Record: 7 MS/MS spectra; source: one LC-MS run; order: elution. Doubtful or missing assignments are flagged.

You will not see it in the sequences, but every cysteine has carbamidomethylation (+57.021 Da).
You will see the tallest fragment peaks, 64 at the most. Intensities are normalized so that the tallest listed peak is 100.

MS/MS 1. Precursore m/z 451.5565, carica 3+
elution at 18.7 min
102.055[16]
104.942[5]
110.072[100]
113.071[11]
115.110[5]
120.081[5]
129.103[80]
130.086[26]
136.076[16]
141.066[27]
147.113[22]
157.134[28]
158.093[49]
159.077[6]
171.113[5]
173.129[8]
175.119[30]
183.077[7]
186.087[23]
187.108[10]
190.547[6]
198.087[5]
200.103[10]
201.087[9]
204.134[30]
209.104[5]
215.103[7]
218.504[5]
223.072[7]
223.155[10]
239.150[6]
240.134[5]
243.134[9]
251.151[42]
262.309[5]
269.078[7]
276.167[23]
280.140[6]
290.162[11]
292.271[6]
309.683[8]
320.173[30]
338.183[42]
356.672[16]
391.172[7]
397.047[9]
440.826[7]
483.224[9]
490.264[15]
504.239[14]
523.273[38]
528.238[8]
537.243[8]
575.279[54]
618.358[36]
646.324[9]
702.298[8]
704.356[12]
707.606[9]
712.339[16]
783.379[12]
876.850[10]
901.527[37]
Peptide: none found
Precursor neutral mass: 1351.648 Da

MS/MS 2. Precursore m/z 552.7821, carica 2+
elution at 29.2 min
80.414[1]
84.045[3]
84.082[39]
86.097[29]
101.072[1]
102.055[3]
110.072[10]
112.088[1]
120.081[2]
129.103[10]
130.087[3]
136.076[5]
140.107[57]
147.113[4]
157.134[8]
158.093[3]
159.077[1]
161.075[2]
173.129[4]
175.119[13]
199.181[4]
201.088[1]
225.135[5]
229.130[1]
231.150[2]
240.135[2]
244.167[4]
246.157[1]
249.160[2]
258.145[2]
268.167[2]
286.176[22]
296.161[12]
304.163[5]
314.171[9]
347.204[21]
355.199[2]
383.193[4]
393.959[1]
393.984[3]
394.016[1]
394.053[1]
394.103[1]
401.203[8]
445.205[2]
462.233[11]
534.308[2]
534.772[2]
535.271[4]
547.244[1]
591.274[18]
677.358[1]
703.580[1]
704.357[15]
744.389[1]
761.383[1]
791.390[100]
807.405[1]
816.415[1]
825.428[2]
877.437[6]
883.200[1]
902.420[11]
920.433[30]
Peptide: unidentified
Precursor neutral mass: 1103.550 Da

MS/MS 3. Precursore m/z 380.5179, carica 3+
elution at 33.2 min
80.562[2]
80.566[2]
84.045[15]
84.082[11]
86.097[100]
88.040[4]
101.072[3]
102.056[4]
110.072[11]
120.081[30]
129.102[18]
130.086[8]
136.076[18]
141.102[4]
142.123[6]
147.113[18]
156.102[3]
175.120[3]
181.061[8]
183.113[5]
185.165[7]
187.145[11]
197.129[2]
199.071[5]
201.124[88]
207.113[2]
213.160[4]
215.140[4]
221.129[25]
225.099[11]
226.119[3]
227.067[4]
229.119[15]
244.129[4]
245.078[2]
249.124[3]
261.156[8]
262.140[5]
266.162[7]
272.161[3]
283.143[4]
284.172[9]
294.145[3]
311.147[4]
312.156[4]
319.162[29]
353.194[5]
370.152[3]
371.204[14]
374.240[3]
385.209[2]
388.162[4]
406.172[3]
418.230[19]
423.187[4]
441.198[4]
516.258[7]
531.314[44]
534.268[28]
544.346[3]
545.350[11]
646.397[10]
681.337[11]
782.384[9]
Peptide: unidentified
Precursor neutral mass: 1138.532 Da

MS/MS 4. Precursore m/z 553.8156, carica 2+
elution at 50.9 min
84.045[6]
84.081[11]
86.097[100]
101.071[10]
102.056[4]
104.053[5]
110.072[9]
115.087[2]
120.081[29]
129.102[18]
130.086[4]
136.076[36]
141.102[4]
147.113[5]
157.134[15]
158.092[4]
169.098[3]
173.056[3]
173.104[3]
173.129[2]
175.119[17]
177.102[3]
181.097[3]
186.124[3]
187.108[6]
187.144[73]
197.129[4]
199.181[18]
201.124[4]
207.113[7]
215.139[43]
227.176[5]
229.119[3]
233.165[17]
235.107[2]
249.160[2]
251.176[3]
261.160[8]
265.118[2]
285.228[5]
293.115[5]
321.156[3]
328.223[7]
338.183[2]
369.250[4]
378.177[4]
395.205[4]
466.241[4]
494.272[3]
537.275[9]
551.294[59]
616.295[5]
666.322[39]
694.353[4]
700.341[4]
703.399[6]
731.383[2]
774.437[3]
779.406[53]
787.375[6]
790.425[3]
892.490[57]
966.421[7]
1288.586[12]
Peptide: TLLVQGSFNK, 0.50
Precursor neutral mass: 1105.617 Da
Ions assigned: 84.045 (imm Q-NH3) | 84.081 (imm K-NH3) | 86.097 (imm L/I) | 101.071 (imm Q) | 120.081 (imm F) | 129.102 (y1-H2O) | 130.086 (y1-NH3) | 147.113 (y1) | 187.144 (a2) | 197.129 (b2-H2O) | 199.181 (LL-CO internal) | 207.113 (SF-CO internal) | 215.139 (b2) | 227.176 (LL internal) | 235.107 (SF internal) | 328.223 (b3) | 779.406 (y7) | 892.490 (y8)

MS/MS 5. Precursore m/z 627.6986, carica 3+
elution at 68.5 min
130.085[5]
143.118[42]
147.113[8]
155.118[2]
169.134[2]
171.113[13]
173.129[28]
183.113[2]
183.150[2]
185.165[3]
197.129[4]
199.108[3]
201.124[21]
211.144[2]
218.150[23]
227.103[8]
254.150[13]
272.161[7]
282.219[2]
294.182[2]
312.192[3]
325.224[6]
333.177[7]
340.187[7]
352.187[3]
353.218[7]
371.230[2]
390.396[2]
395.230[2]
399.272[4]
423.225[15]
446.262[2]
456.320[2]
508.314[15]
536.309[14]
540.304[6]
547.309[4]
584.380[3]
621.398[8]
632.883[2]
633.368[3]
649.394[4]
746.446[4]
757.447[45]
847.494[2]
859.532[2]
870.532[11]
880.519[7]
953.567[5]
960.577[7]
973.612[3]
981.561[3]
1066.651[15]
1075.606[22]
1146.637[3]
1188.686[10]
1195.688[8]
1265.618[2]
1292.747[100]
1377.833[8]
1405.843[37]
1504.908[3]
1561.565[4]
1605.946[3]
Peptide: no reliable match
Precursor neutral mass: 1880.074 Da

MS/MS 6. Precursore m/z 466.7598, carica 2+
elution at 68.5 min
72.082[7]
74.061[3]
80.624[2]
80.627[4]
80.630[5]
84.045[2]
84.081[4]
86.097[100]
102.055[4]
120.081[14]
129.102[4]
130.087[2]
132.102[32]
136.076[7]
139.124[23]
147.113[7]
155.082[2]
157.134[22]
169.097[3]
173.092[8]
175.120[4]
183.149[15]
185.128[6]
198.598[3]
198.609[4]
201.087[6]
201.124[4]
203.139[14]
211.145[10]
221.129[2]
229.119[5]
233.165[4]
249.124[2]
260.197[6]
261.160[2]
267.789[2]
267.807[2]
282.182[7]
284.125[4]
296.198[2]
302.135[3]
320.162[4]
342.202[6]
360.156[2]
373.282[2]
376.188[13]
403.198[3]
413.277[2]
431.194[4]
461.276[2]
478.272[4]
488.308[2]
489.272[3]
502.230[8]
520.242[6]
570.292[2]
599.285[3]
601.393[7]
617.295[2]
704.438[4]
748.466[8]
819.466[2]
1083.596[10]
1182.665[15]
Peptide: MEAIDILK, 0.85
Matched intensity: 31%
Precursor neutral mass: 931.505 Da
Order not shown by the fragments: M1-A3
Ions assigned: 84.045 (imm E-H2O) | 84.081 (imm K-NH3) | 86.097 (imm L/I) | 102.055 (imm E) | 129.102 (y1-H2O) | 130.087 (y1-NH3) | 147.113 (y1) | 260.197 (y2) | 342.202 (IDI internal) | 373.282 (y3) | 488.308 (y4) | 601.393 (y5)

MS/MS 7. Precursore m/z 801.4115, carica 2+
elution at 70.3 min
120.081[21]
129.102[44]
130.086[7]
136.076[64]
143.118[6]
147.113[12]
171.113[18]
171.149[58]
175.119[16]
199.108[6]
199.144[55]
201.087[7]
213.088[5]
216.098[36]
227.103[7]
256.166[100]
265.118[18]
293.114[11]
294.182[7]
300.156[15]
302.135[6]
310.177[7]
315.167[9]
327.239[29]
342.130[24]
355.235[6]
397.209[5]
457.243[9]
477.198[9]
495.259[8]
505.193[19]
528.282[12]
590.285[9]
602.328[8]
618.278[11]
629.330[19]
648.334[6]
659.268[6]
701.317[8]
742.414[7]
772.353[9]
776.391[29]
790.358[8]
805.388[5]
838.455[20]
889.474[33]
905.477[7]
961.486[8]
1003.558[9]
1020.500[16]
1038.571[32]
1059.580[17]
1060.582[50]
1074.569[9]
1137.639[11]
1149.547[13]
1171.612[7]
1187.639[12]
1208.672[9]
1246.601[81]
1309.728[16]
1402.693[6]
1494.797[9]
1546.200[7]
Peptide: unidentified
Precursor neutral mass: 1600.808 Da
Seems to contain ions of: VVGVPEDYLTAYFK/2 at m/z 800.92, with 147.113 (y1) | 199.144 (b2) | 256.166 (b3) | 294.182 (y2) | 355.235 (b4) | 457.243 (y3) | 528.282 (y4) | 629.330 (y5) | 742.414 (y6) | 905.477 (y7) | 1020.500 (y8) | 1149.547 (y9) | 1246.601 (y10) | 1402.693 (y12)

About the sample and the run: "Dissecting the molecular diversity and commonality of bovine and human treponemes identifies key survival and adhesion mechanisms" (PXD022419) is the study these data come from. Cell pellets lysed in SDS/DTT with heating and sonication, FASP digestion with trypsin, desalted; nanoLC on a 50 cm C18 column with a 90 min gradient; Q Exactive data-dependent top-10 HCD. Sample conditions: organism: Treponema phagedenis; material: cell pellet. Digestion of the proteins employed trypsin. MS/MS acquired on Q Exactive.